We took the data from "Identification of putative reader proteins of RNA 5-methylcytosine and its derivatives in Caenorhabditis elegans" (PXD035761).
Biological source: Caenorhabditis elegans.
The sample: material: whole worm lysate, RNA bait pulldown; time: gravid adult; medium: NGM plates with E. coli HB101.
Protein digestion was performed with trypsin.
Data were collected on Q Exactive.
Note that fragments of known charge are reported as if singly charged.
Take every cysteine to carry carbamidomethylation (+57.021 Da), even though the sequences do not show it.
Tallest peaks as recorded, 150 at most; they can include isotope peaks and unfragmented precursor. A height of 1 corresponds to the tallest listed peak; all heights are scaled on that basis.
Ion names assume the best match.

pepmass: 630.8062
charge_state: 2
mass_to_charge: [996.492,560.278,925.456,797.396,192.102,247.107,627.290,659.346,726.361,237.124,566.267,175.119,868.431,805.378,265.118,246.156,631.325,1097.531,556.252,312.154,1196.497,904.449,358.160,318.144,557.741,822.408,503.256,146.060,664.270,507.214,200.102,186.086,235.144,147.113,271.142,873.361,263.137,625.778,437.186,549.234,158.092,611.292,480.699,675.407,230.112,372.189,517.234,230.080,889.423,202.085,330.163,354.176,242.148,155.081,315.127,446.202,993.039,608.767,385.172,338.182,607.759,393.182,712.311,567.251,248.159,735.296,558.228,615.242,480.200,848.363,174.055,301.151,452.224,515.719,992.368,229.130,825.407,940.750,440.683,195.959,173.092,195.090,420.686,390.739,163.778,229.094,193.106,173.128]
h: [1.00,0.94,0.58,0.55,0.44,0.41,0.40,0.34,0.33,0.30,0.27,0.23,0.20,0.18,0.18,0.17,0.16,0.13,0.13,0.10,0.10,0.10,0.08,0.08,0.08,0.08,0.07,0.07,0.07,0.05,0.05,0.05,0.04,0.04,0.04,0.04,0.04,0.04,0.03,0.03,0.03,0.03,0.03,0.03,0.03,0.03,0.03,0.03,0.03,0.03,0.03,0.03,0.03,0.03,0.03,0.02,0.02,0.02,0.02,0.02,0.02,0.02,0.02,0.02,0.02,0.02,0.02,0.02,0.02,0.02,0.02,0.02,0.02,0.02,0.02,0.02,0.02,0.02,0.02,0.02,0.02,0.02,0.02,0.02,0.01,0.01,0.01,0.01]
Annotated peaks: 996.49 y10 | 925.46 y9 | 797.40 y7 | 247.11 b2-18 | 627.29 y5 | 726.36 y6 | 237.12 a2 | 175.12 y1 | 868.43 b9 | 265.12 b2 | 1097.53 y11 | 556.25 y4 | 318.14 b3-18 | 200.10 AGA internal | 271.14 AGAA internal | 158.09 y1-17 | 230.11 TAG internal | 517.23 b6-18 | 242.15 AAV internal | 155.08 TA-18 internal | 446.20 b5-18 | 393.18 b4 | 301.15 TAGA internal | 173.09 TA internal
ID: YTAGAAVAYMSR (prob. 99%)
Precursor error: +0.8 ppm
Bond coverage: 10 of 11
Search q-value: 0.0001
Protein: Pescadillo homolog (lpd-7, Q95Y89)
Organism: Caenorhabditis elegans
Order taken from the database: M10-S11